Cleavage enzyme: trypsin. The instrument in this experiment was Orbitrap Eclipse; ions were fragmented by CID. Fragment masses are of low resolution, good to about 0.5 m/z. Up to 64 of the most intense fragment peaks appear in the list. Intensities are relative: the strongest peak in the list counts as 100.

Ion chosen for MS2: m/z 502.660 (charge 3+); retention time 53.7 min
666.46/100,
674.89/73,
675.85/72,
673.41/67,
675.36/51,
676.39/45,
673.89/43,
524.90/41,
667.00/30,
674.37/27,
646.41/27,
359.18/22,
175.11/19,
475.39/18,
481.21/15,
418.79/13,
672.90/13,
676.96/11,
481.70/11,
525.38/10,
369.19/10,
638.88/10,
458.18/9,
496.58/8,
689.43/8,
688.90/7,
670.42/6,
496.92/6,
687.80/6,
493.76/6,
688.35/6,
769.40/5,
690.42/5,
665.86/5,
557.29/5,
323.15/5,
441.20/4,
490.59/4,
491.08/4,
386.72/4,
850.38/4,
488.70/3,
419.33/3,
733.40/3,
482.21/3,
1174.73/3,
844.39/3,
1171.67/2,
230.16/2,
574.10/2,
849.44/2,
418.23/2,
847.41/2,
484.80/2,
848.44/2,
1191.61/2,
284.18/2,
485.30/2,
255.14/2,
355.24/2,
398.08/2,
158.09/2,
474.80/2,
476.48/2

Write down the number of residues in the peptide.
Residues: 8.

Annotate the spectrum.
175.11 y1
369.19 b1^2+
418.79 b2^2+
441.20 y4-17
458.18 y4
475.39 b3^2+
496.92 precursor-18^3+
524.90 b4^2+
557.29 y5
666.46 b7^2+
670.42 y6
769.40 y7

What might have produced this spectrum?
[TMTpro]-K[TMTpro]VLVPADR - 99%